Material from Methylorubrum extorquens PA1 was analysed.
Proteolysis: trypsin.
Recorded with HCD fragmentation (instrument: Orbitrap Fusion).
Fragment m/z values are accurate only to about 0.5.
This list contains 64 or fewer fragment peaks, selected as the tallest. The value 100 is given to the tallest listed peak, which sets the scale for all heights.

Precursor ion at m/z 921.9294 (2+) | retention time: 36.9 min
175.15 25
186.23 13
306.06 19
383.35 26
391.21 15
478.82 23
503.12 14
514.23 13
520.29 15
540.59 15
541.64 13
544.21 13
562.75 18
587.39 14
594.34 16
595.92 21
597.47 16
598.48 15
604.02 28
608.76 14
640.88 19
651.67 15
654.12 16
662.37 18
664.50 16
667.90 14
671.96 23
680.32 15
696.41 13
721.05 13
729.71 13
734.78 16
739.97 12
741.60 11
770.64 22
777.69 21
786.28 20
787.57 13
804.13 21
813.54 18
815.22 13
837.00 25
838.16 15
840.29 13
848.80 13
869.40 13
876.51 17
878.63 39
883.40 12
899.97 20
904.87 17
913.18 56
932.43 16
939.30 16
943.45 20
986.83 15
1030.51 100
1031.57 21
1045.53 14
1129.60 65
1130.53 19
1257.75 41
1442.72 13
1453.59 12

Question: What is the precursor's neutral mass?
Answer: 1841.844 Da, found by subtracting 1.00728 from the m/z and multiplying the difference by 2.

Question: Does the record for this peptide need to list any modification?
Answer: No modification to report.

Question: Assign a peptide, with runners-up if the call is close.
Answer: GLTEGQKVSYEMETDR
Est. probability: 99%

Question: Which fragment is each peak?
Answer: y1 = 175.15 | y3 = 391.21 | y4 = 520.29 | y7 = 943.45 | y8 = 1030.51 | y9 = 1129.60 | y10 = 1257.75 | y12 = 1442.72 | y14 2+ = 837.00 | b8 = 813.54 | b4-H2O = 383.35 | b7-H2O = 696.41 | b10-H2O = 1045.53 | precursor-H2O 2+ = 913.18 | y8 isotope = 1031.57 | y9 isotope = 1130.53